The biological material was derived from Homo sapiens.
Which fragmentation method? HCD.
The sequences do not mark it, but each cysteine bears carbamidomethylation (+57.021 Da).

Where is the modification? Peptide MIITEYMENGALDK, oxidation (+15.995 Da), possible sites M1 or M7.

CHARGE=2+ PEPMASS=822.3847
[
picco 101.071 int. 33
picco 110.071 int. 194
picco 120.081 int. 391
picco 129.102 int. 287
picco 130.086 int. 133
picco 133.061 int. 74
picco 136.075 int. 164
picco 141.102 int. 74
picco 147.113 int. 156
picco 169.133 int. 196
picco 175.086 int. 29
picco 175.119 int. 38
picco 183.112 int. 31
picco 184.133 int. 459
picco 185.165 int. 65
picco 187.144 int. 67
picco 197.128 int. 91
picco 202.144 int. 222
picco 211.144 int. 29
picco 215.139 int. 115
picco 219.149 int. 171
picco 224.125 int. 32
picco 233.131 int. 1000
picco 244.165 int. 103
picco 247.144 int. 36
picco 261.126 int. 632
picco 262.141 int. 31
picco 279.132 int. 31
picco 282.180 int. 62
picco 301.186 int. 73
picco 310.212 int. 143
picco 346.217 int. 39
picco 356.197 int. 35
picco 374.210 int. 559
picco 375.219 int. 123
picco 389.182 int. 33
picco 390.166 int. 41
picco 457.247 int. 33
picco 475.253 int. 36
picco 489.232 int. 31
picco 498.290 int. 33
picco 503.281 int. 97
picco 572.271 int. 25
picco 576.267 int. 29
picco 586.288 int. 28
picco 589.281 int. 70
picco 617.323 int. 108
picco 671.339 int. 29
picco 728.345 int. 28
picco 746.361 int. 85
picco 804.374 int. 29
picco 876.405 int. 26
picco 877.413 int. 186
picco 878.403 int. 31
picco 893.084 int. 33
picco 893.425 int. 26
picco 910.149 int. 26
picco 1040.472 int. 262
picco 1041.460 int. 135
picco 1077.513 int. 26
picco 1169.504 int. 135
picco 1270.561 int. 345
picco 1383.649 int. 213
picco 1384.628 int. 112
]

The peptide is M[Oxidation]IITEYMENGALDK; the site is M1. On the basis of b2 at 261.126, b3 at 374.210 and y11 at 1270.561, the site that fits is M1, not M7.

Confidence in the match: 0.99
Peak assignments: 233.13 a2 | 261.13 b2 | 374.21 b3 | 1270.56 y11 | 129.10 y1-H2O | 1040.47 y9 | 1383.65 y12 | 877.41 y8 | 136.08 Imm-Y | 147.11 y1 | 310.21 b3-CH4SO | 1169.50 y10 | 130.09 y1-NH3 | 375.22 y3 | 215.14 internal IT | 617.32 y6 | 503.28 y5 | 197.13 b2-CH4SO | 746.36 y7 | 187.14 internal IT-CO | 346.22 a3 | 475.25 b4 | 356.20 b3-H2O | 457.25 b4-H2O | 262.14 y2 | 586.29 b5-H2O | 728.35 y7-H2O